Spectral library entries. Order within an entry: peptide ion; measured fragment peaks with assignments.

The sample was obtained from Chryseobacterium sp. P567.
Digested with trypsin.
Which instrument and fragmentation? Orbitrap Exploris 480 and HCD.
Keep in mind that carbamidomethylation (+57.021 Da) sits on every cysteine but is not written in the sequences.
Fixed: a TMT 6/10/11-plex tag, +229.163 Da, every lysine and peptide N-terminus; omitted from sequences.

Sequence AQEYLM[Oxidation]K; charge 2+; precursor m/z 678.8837
	110.071 (I=176)
	136.076 (I=445) [immonium Y]
	188.160 (I=109)
	202.078 (I=690)
	230.170 (I=1422) [intact tag]
	248.181 (I=135)
	260.204 (I=112)
	273.212 (I=392) [a1]
	301.207 (I=511) [b1]
	301.241 (I=126)
	376.276 (I=525) [y1]
	429.266 (I=405) [b2]
	459.313 (I=389) [y2-CH4SO]
	523.310 (I=110) [y2]
	530.314 (I=243) [a3]
	558.308 (I=549) [b3]
	570.310 (I=101)
	572.398 (I=275) [y3-CH4SO]
	589.851 (I=116)
	610.873 (I=104)
	611.844 (I=195)
	613.350 (I=187)
	637.881 (I=120)
	638.373 (I=145)
	641.345 (I=305)
	646.884 (I=10000) [parent-CH4SO^2]
	669.878 (I=128) [parent-H2O^2]
	671.372 (I=367)
	693.377 (I=643) [a4]
	721.371 (I=466) [b4]
	735.458 (I=302) [y4-CH4SO]
	776.414 (I=141)
	804.409 (I=283)
	806.460 (I=245) [a5]
	834.455 (I=466) [b5]
	864.499 (I=218) [y5-CH4SO]
	889.499 (I=101)
	917.495 (I=219) [b6-CH4SO]
	935.501 (I=145)
	978.508 (I=157)
	992.559 (I=310) [y6-CH4SO]
	1063.599 (I=289)
	1134.636 (I=433)
	1135.637 (I=783)
	1137.645 (I=706)
	1198.646 (I=126)
	1199.635 (I=273)
	1202.636 (I=217)
How sure: very strong

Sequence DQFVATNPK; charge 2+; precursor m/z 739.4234
	111.725 (I=176)
	173.149 (I=312)
	175.156 (I=269)
	176.159 (I=431)
	186.152 (I=188)
	188.159 (I=335)
	202.077 (I=1032)
	230.170 (I=5741) [intact tag]
	247.196 (I=168)
	248.180 (I=335)
	273.212 (I=559)
	313.243 (I=175)
	315.202 (I=214)
	316.203 (I=248)
	318.212 (I=165)
	319.210 (I=159)
	345.197 (I=3738) [b1]
	362.223 (I=261)
	376.275 (I=1513) [y1]
	445.261 (I=1091) [a2]
	463.306 (I=269)
	472.326 (I=192)
	473.258 (I=3164) [b2]
	473.328 (I=10000) [y2]
	473.360 (I=176)
	569.363 (I=197) [y3-H2O]
	570.343 (I=425) [y3-NH3]
	587.371 (I=2140) [y3]
	592.328 (I=2169) [a3]
	602.320 (I=171)
	620.323 (I=4634) [b3]
	670.405 (I=161) [y4-H2O]
	688.418 (I=2446) [y4]
	691.396 (I=1338) [a4]
	708.899 (I=206)
	717.409 (I=553)
	719.391 (I=4386) [b4]
	730.418 (I=1611) [parent-H2O^2]
	730.911 (I=2398) [parent-NH3^2]
	741.448 (I=184) [y5-H2O]
	759.455 (I=3874) [y5]
	762.435 (I=254) [a5]
	790.427 (I=3499) [b5]
	847.448 (I=468)
	858.522 (I=1825) [y6]
	863.481 (I=404) [a6]
	873.465 (I=743) [b6-H2O]
	891.475 (I=2530) [b6]
	908.501 (I=293)
	960.497 (I=221)
	961.489 (I=315)
	977.521 (I=716)
	987.505 (I=910) [b7-H2O]
	988.495 (I=408) [b7-NH3]
	1005.505 (I=3659)
	1116.623 (I=428) [y8-NH3]
	1120.586 (I=260)
	1133.651 (I=1028) [y8]
	1248.679 (I=925)
	1302.703 (I=441)
	1303.691 (I=559)
	1319.719 (I=1388)
	1320.716 (I=3433)
	1322.725 (I=1867)
How sure: very strong

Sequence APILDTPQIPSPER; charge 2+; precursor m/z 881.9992
	113.839 (I=413)
	115.086 (I=232)
	136.076 (I=326)
	162.534 (I=421)
	173.149 (I=332)
	175.119 (I=1735) [y1]
	175.156 (I=307)
	176.159 (I=442)
	183.149 (I=1542) [internal PI-CO]
	188.159 (I=371)
	202.077 (I=597)
	211.144 (I=927) [internal PI]
	226.119 (I=848) [internal PQ]
	227.103 (I=319) [internal PE]
	230.170 (I=7400) [intact tag]
	238.119 (I=305)
	273.212 (I=5698) [a1]
	301.207 (I=10000) [b1]
	324.228 (I=241) [internal PIL]
	339.203 (I=298) [internal PQI]
	341.181 (I=282)
	384.188 (I=1578) [y3-NH3]
	398.260 (I=755) [b2]
	401.214 (I=576) [y3]
	439.255 (I=603) [internal PILD]
	483.349 (I=739) [a3]
	511.344 (I=1419) [b3]
	522.791 (I=264)
	540.303 (I=378) [internal PILDT]
	568.272 (I=1263) [y5-NH3]
	585.299 (I=2554) [y5]
	596.433 (I=346) [a4]
	624.428 (I=995) [b4]
	637.353 (I=252) [internal PILDTP]
	698.382 (I=563) [y6]
	731.899 (I=346) [y13^2]
	739.454 (I=5360) [b5]
	765.411 (I=265)
	840.501 (I=1824) [b6]
	844.460 (I=589)
	859.984 (I=807)
	872.993 (I=622) [parent-H2O^2]
	878.494 (I=383)
	906.469 (I=262) [y8-NH3]
	923.493 (I=3120) [y8]
	943.526 (I=278)
	980.515 (I=1452)
	1006.530 (I=325) [y9-H2O]
	1024.541 (I=8482) [y9]
	1037.619 (I=304) [a8]
	1065.613 (I=1643) [b8]
	1139.568 (I=2184) [y10]
	1150.704 (I=388) [a9]
	1178.697 (I=1417) [b9]
	1252.652 (I=1956) [y11]
	1365.736 (I=569) [y12]
	1418.766 (I=413)
	1444.781 (I=266) [y13-H2O]
	1462.789 (I=9704) [y13]
	1533.826 (I=1267)
	1587.839 (I=261)
	1588.854 (I=426)
	1604.864 (I=1169)
	1605.863 (I=2966)
How sure: very strong

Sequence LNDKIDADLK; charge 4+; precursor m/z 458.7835
	110.071 (I=476)
	120.081 (I=1410)
	136.076 (I=475)
	141.066 (I=330)
	157.126 (I=781)
	157.134 (I=367)
	159.076 (I=687) [internal DA-CO]
	175.090 (I=547)
	175.119 (I=556)
	187.071 (I=555) [internal DA]
	201.123 (I=645) [internal ID-CO]
	202.078 (I=1825)
	229.118 (I=508) [internal ID]
	230.170 (I=5874) [intact tag]
	233.129 (I=545)
	244.158 (I=292)
	248.180 (I=374)
	261.123 (I=651)
	299.673 (I=309)
	313.244 (I=489)
	315.259 (I=385) [a1]
	330.271 (I=804)
	343.254 (I=1571) [b1]
	376.276 (I=10000) [y1]
	416.234 (I=520)
	428.804 (I=263)
	442.323 (I=1372)
	451.298 (I=478)
	456.782 (I=540) [b4-NH3^2]
	465.295 (I=6982) [b4^2]
	487.307 (I=593)
	489.360 (I=2515) [y2]
	490.321 (I=450)
	491.303 (I=1088)
	502.338 (I=304)
	505.318 (I=3254)
	507.839 (I=946)
	521.837 (I=966) [b5^2]
	529.318 (I=764)
	541.391 (I=731)
	562.339 (I=691)
	572.324 (I=2186) [b3]
	579.350 (I=3220) [b6^2]
	586.376 (I=428) [y3-H2O]
	588.358 (I=345)
	598.340 (I=1003)
	604.387 (I=1255) [y3]
	614.869 (I=374) [b7^2]
	616.351 (I=974)
	618.403 (I=984)
	663.380 (I=439) [b8-H2O^2]
	672.382 (I=2385) [b8^2]
	675.424 (I=553) [y4]
	687.388 (I=1653)
	735.428 (I=283)
	758.425 (I=1445)
	761.450 (I=348)
	762.462 (I=372)
	772.440 (I=351) [y5-H2O]
	773.455 (I=257)
	790.451 (I=527) [y5]
	813.502 (I=523)
	1188.646 (I=334)
	1189.635 (I=313)
How sure: very strong

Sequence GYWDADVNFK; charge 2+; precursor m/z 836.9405
	120.081 (I=744) [immonium F]
	136.076 (I=502) [immonium Y]
	159.091 (I=319) [immonium W]
	173.149 (I=491)
	175.156 (I=562)
	176.159 (I=590)
	186.153 (I=354)
	188.159 (I=983)
	202.078 (I=1691)
	230.170 (I=10000) [intact tag]
	259.196 (I=603) [a1]
	287.191 (I=3053) [b1]
	376.275 (I=4596) [y1]
	422.260 (I=2877) [a2]
	433.296 (I=423)
	450.255 (I=3423) [b2]
	477.322 (I=333)
	523.344 (I=2649) [y2]
	579.333 (I=389)
	585.355 (I=291)
	608.339 (I=1191) [a3]
	620.361 (I=349) [y3-NH3]
	624.389 (I=421)
	636.333 (I=1421) [b3]
	637.385 (I=2748) [y3]
	653.365 (I=296)
	654.350 (I=306)
	679.376 (I=359)
	691.413 (I=327)
	692.416 (I=554)
	736.455 (I=3851) [y4]
	751.360 (I=6288) [b4]
	805.500 (I=303)
	822.396 (I=956) [b5]
	828.433 (I=1447) [parent-NH3^2]
	828.927 (I=1757) [parent-NH3^2 M+1]
	851.482 (I=1050) [y5]
	922.518 (I=2947) [y6]
	923.521 (I=3204) [y6 M+1]
	937.423 (I=5702) [b6]
	938.426 (I=6173) [b6 M+1]
	1007.563 (I=777)
	1036.493 (I=1269) [b7]
	1037.506 (I=1993)
	1038.549 (I=1546)
	1123.545 (I=304)
	1150.535 (I=1234) [b8]
	1151.537 (I=2362)
	1223.626 (I=695) [y8]
	1224.628 (I=1470)
	1270.611 (I=523)
	1297.604 (I=308) [b9]
	1298.606 (I=1088)
	1315.619 (I=307)
	1316.616 (I=707)
	1387.691 (I=696)
	1443.714 (I=361)
	1444.712 (I=1403)
	1497.735 (I=298)
	1498.726 (I=1117)
	1501.737 (I=618)
	1515.748 (I=3380)
	1516.749 (I=6245)
	1519.756 (I=2567)
How sure: very strong